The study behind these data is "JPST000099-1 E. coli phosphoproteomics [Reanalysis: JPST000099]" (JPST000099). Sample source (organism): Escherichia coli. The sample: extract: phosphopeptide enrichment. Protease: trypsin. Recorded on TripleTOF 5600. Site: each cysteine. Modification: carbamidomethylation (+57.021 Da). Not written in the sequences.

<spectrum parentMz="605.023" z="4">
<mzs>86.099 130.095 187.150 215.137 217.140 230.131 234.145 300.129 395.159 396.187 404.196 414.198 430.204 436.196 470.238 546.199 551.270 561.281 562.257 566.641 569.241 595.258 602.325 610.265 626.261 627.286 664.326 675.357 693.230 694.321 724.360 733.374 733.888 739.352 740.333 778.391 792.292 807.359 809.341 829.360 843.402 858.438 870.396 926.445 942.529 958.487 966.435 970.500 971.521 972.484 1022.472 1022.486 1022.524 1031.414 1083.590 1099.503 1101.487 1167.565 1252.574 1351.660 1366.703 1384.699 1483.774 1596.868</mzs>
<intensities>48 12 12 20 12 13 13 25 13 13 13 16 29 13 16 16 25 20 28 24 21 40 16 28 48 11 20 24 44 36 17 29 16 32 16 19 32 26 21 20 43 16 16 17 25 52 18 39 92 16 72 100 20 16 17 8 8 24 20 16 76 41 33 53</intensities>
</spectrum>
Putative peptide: NGQAVGTNTIGSSEACMLGGM(+15.99)AM(+15.99)K
Match confidence: 90%
Formula: C94H161N29O37S4
Explained intensity: 19%
Backbone bonds with an ion: 8 of 23
Order taken from the database: N1-G2, A4-V5, G6-T9, I10-C16, G20-K24
Peak labels: 569.241 [y5] | 626.261 [y6 +G] | 739.352 [y7 +L] | 870.396 [y8 +M] | 562.257 [y22^4] | 300.129 [b3 +NGQ] | 470.238 [b5 +AV] | 843.402 [b9] | 675.357 [y7-CH4SO] | 829.360 [y16-H2O^2] | 86.099 [imm(L/I)]